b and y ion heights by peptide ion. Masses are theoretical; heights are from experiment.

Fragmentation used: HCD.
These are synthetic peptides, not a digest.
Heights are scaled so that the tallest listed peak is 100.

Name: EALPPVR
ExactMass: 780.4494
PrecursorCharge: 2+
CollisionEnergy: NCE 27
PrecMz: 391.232
ions:
  - [175.119, 7, "y1"]
  - [201.087, 20, "b2"]
  - [234.650, 68, "y4(2+)"]
  - [274.187, 1, "y2"]
  - [291.192, 2, "y5(2+)"]
  - [314.171, 1, "b3"]
  - [371.240, 33, "y3"]
  - [468.293, 100, "y4"]
  - [581.377, 11, "y5"]
  - [652.414, 2, "y6"]

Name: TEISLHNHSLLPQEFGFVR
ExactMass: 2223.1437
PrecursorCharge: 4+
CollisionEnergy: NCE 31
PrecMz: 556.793
ions:
  - [175.119, 13, "y1"]
  - [231.098, 21, "b2"]
  - [274.187, 11, "y2"]
  - [313.176, 9, "y5(2+)"]
  - [344.182, 3, "b3"]
  - [415.891, 2, "b11(3+)"]
  - [421.256, 14, "y3"]
  - [466.733, 7, "b8(2+)"]
  - [478.277, 100, "y4"]
  - [490.253, 12, "y8(2+)"]
  - [510.249, 35, "b9(2+)"]
  - [544.298, 3, "b5"]
  - [566.791, 46, "b10(2+)"]
  - [623.333, 60, "b11(2+)"]
  - [625.346, 68, "y5"]
  - [671.859, 6, "b12(2+)"]
  - [681.357, 4, "b6"]
  - [735.889, 12, "b13(2+)"]
  - [754.388, 45, "y6"]
  - [795.400, 2, "b7"]
  - [800.410, 7, "b14(2+)"]
  - [882.447, 6, "y7"]
  - [932.458, 3, "b8"]
  - [979.500, 6, "y8"]
  - [1019.490, 4, "b9"]
  - [1132.575, 7, "b10"]
  - [1245.659, 23, "b11"]

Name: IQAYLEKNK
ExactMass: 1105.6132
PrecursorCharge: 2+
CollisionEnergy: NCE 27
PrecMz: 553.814
ions:
  - [147.113, 4, "y1"]
  - [242.150, 51, "b2"]
  - [261.156, 5, "y2"]
  - [313.187, 16, "b3"]
  - [389.251, 8, "y3"]
  - [433.243, 3, "y7(2+)"]
  - [476.250, 4, "b4"]
  - [497.272, 28, "y8(2+)"]
  - [518.293, 7, "y4"]
  - [631.377, 13, "y5"]
  - [718.377, 2, "b6"]
  - [794.441, 23, "y6"]
  - [865.478, 100, "y7"]
  - [960.515, 2, "b8"]
  - [993.536, 9, "y8"]

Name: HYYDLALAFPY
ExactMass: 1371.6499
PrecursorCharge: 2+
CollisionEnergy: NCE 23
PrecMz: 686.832
ions:
  - [279.134, 100, "y2"]
  - [426.202, 12, "y3"]
  - [438.716, 4, "b7(2+)"]
  - [474.235, 9, "b8(2+)"]
  - [547.769, 3, "b9(2+)"]
  - [763.341, 3, "b6"]
  - [876.425, 5, "b7"]
  - [947.462, 18, "b8"]
  - [1094.531, 48, "b9"]

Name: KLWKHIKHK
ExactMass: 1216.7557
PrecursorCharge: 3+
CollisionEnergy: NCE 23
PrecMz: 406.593
ions:
  - [147.113, 13, "y1"]
  - [284.172, 9, "y2"]
  - [331.708, 16, "y5(2+)"]
  - [403.755, 4, "b6(2+)"]
  - [412.267, 5, "y3"]
  - [488.796, 23, "y7(2+)"]
  - [525.351, 10, "y4"]
  - [536.332, 39, "b8(2+)"]
  - [545.338, 100, "y8(2+)"]
  - [556.361, 7, "b4"]
  - [662.410, 5, "y5"]
  - [806.504, 6, "b6"]